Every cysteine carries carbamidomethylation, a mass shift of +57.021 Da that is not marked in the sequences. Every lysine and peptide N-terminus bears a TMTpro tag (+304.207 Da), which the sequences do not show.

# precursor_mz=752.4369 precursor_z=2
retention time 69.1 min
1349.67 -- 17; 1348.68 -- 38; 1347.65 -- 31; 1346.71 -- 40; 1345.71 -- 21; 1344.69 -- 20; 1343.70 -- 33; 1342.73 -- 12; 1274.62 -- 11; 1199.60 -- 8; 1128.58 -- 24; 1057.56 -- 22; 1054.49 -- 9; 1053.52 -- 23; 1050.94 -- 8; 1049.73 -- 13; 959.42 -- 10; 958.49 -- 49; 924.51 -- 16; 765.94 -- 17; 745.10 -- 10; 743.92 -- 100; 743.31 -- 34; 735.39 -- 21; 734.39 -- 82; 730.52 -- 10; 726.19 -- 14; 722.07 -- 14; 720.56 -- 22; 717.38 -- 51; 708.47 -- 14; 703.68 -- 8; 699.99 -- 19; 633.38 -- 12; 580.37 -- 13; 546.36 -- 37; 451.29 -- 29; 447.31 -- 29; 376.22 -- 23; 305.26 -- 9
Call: AAVSQYEK
Posterior probability: 0.99
Monoisotopic mass: 1502.8590 Da
Error: +0.2 ppm
Backbone bonds with an ion: 6 of 7
Source protein: Cytoplasmic dynein 2 heavy chain 1 (DYNC2H1, Q8NCM8)
Location: 383-390
Organism: Homo sapiens
Order taken from the database: Q5-Y6
Matched peaks: {"y5": 958.49, "b3": 546.36, "y1": 451.29, "b2": 447.31, "y7": 1128.58, "b7": 1053.52, "b1": 376.22, "y6": 1057.56, "b6": 924.51, "y2": 580.37, "b4": 633.38, "y5 13C": 959.42, "b7 13C": 1054.49}

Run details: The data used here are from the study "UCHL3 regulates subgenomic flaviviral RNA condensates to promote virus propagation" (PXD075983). Organism: Homo sapiens. Recorded for this sample: strain: HEK293; material: streptavidin pulldown of cell lysate; extract: biotinylated proteins (BASU proximity labelling, streptavidin enrichment); mixed conditions: ZIKV sfRNA-BoxB or control RNA motif, Zika virus or mock infection. The proteins had been digested by trypsin. Peptides were fragmented with CID and the spectra were recorded on Q Exactive HF. Low-resolution MS/MS; allow 0.5 m/z on fragment masses.